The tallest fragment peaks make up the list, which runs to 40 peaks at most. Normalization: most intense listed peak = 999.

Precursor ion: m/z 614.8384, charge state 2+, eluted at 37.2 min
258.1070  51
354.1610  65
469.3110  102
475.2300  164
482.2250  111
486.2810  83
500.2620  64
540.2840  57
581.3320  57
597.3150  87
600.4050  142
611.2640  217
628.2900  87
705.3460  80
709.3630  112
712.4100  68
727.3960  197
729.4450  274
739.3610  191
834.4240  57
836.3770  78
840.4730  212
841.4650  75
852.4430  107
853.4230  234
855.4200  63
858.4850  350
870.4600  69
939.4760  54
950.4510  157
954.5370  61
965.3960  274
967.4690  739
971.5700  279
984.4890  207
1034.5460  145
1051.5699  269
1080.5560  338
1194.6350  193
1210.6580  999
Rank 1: QELEEKLNIL
P(correct): 0.99
Modified residues: none
Formula: C54H93N13O19
Calculated mass: 1227.6711 Da
Precursor error: -7.2 ppm
Matched intensity: 57%
Bond coverage: 6 of 9
Source protein: Apolipoprotein L1 (APOL1, O14791)
Position in protein: 376-385
Measured neutral mass: 1227.662 Da
Order taken from the database: Q1-E2, K6-L7
Matched peaks: b2 (258.11), b3-NH3 (354.16), internal KLNI (469.31), b4-H2O (482.23), y8++ (486.28), internal LEEK (500.26), b9-H2O++ (540.28), y5 (600.41), b5-H2O (611.26), y6-NH3 (712.41), y6 (729.45), b6-H2O (739.36), y7-H2O (840.47), y7-NH3 (841.47), b7-H2O (852.44), b7-NH3 (853.42), y7 (858.49), b7 (870.46), y8-NH3 (954.54), b8-NH3 (967.47), y8 (971.57), b8 (984.49), b9-NH3 (1080.56)

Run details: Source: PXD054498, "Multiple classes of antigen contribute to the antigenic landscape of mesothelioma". The sample was taken from Homo sapiens. Conditions of this sample: material: pleural effusion cells; clinical group: epithelioid malignant pleural mesothelioma; extract: HLA class I peptides (W6/32 immunoprecipitation). The peptides under study were measured in the absence of a protease digestion step. Data were collected on Bruker Daltonics timsTOF series.